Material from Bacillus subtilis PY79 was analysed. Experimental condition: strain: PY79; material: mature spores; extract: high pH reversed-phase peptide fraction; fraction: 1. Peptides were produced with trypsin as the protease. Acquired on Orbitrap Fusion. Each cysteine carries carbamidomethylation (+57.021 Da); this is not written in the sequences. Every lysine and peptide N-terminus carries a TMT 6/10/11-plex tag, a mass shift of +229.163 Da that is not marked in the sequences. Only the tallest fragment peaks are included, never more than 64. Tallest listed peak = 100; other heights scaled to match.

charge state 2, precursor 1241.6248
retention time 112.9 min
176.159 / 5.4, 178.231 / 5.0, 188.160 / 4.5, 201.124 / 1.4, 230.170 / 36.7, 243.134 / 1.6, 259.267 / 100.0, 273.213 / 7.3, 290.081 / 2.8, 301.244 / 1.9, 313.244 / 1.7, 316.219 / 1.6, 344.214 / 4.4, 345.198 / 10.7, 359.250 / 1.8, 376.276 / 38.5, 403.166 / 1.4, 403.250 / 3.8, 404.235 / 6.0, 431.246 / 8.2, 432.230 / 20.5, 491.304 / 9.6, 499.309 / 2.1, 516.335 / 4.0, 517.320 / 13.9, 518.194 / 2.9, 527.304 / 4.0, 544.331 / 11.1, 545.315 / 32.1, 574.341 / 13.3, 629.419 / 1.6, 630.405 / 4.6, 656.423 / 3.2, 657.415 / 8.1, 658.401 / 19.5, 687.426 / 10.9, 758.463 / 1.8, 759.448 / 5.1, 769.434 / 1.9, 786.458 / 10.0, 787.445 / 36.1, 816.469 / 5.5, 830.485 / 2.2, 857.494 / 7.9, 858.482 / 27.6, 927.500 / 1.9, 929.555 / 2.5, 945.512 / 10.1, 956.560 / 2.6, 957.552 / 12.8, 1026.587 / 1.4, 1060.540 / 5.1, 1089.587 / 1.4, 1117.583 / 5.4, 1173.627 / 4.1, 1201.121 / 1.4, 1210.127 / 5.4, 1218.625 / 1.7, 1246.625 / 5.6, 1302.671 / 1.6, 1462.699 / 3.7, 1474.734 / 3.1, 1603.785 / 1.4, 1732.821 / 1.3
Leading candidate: NSLIEAVCELDEELM(+15.99)DK, 99%
Chemical formula: C99[13C]8H178N22[15N]2O38S2
Monoisotopic mass: 2481.2384 Da
Cleavages seen: 9 of 16
Protein match: Elongation factor G (fusA, P80868)
Taxon: Bacillus subtilis
Precursor neutral mass: 2481.235 Da
Peaks accounted for:
y1: 376.28
y2: 491.30
b1: 344.21
b2: 431.25
b3: 544.33
b4: 657.42
b5: 786.46
b6: 857.49
b7: 956.56
y1-NH3: 359.25
y3-CH4SO: 574.34
y4-CH4SO: 687.43
y5-CH4SO: 816.47
y6-CH4SO: 945.51
y7-CH4SO: 1060.54
y8-CH4SO: 1173.63
y9-CH4SO: 1302.67
y10-CH4SO: 1462.70
b3-NH3: 527.30
b5-NH3: 769.43
a1: 316.22
a2: 403.25
a3: 516.34
a4: 629.42
a5: 758.46
CEL internal: 403.17
CELD internal: 518.19
whole tag: 230.17